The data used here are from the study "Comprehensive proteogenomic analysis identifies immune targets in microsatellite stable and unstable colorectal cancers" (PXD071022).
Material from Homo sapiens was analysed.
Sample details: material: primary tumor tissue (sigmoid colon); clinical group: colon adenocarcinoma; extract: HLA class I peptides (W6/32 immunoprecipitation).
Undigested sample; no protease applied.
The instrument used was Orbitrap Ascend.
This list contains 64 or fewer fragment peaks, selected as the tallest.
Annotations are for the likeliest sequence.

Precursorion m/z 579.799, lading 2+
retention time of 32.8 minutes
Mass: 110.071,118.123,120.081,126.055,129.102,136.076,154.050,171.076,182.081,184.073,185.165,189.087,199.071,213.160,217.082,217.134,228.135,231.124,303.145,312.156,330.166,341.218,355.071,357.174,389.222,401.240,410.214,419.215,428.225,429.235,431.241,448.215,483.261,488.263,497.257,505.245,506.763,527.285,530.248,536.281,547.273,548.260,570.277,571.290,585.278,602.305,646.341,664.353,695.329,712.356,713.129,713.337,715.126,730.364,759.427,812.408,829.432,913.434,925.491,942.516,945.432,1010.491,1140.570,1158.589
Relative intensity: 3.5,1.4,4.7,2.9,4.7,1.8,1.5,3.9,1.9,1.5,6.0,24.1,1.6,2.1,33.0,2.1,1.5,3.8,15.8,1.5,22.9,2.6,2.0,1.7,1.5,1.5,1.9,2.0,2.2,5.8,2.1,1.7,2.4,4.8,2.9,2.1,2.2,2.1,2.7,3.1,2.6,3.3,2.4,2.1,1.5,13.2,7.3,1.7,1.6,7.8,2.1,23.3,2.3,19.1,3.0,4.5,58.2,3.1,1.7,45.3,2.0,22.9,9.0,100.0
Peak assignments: 303.145 y2 | 431.241 y3 | 488.263 y4 | 602.305 y5 | 730.364 y6 | 829.432 y7 | 942.516 y8 | 536.281 y9^2 | 217.082 b2 | 330.166 b3 | 429.235 b4 | 497.257 b9^2 | 585.278 y5-17 | 713.337 y6-17 | 357.174 y6-17^2 | 812.408 y7-17 | 925.491 y8-17 | 199.071 b2-18 | 312.156 b3-18 | 189.087 a2 | 401.240 a4 | 571.290 parent-17^2 | 1158.589 parent | 185.165 int IV-28 | 213.160 int IV | 228.135 int VQ | 341.218 int IVQ | 428.225 int QNGK | 110.071 imm. H | 120.081 imm. F
Peptide candidates:
1. SEIVQNGKHF (confidence 99%)
Mods: none; Molecular formula: C51H79N15O16; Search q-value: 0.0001; Source protein: Fatty acid-binding protein, liver (FABP1, P07148); Location: 39-48; Observed mass: 1157.583 Da; Residues whose order the peaks leave open: none